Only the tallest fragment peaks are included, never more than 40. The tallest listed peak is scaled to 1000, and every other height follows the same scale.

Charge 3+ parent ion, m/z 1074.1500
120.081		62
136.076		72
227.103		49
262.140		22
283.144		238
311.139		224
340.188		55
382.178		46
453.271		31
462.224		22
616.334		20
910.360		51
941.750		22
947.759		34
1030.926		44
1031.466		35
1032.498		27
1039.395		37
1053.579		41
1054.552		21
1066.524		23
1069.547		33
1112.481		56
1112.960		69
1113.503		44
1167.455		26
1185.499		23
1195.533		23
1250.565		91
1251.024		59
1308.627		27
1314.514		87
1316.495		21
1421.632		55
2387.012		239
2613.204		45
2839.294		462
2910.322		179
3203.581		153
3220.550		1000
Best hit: FYAPELLYYANKYNGVFQEC[+57.0215]C[+57.0215]QAEDK (0.90)
PTMs: carbamidomethylation on C20 and carbamidomethylation on C21
Calculated monoisotopic mass: 3219.4318 Da
Share of listed intensity explained: 55%
Backbone bonds with an ion: 12 of 25
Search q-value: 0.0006
Protein: Albumin (ALB, P02769)
Residues: 172-197
Organism: Bos taurus
Precursor neutral mass: 3219.428 Da
Peptide ends: one end was not made by the enzyme
Identified fragments:
imm. F 120.081
imm. Y 136.076
int. PE 227.103
y2 262.140
a2 283.144
b2 311.139
int. PEL 340.188
b3 382.178
int. PELL 453.271
y4 462.224
int. PELLY 616.334
y17(2+) 1030.926
y8 1039.395
y18(2+) 1112.481
y9 1167.455
y19-NH3(2+) 1185.499
y20(2+) 1250.565
y10 1314.514
y19 2387.012
y21 2613.204
y23 2839.294
y24 2910.322

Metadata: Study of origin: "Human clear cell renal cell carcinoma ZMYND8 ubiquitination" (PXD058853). Species sampled: Homo sapiens. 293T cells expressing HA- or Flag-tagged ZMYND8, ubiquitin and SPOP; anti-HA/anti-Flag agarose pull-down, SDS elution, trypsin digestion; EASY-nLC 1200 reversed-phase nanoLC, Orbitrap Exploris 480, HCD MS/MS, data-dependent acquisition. Recorded for this sample: strain: HEK293T; material: cell lysate immunoprecipitate; genotype: overexpression of tagged ZMYND8, ubiquitin and SPOP. Digestion: trypsin. The peak lists were processed by MaxQuant, which moves fragments of known charge to their 1+ m/z.